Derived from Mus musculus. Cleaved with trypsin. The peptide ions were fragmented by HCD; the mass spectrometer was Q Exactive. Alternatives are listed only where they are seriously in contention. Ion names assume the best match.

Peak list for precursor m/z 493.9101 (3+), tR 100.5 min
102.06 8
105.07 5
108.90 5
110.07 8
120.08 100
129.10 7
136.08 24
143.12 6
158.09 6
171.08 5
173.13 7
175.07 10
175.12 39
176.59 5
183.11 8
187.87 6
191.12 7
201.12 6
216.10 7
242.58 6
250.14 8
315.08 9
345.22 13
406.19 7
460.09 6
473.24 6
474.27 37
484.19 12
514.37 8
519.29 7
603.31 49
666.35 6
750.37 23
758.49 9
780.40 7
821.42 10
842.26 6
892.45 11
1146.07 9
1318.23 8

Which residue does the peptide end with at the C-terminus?
R = arginine.

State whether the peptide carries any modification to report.
Negative.

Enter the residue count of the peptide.
14 residues.

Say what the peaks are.
175.12 y1
345.22 y3
474.27 y4
603.31 y5
750.37 y6
821.42 y7
892.45 y8
158.09 y1-NH3
473.24 y9-H2O^2+
175.07 a2
216.10 internal-TN
102.06 immonium E
120.08 immonium F

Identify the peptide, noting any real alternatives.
{"DSTNVAAAFEEAVR": "confident"}